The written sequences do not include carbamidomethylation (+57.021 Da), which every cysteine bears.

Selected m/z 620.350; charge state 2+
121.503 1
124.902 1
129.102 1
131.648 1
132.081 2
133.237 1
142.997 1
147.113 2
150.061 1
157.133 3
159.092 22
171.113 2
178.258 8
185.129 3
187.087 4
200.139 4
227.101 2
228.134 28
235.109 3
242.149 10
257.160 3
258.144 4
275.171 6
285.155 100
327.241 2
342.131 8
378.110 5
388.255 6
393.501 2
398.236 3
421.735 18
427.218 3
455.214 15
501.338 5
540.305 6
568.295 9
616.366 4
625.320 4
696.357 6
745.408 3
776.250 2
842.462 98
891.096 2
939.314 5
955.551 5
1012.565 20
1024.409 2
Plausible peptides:
#1 [Carbamyl]-AIGLPEDLIQK	very likely
Formula: C55H94N14O18 | Intensity explained: 81% | Bond coverage: 9 of 10 | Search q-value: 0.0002 | Protein's organism: Mus musculus | Precursor neutral mass: 1238.685 Da
Annotation: y1-H2O = 129.102, y1 = 147.113, internal IG = 171.113, a2 = 200.139, internal PE = 227.101, b2 = 228.134, internal IQ = 242.149, a3 = 257.160, y2-NH3 = 258.144, y2 = 275.171, b3 = 285.155, internal PED = 342.131, y3 = 388.255, b4 = 398.236, y7++ = 421.735, internal LPED = 455.214, y4 = 501.338, internal PEDLI = 568.295, y5 = 616.366, internal PEDLIQ = 696.357, y6 = 745.408, y7 = 842.462, y8 = 955.551, y9 = 1012.565

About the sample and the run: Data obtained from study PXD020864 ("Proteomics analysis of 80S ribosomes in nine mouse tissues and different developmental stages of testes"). Material from Mus musculus was analysed. Experimental condition: material: liver; time: adult; extract: 80S ribosome (monosome) proteins. Protease: trypsin. The mass spectrometer used was Orbitrap Fusion Lumos, with HCD as the fragmentation method.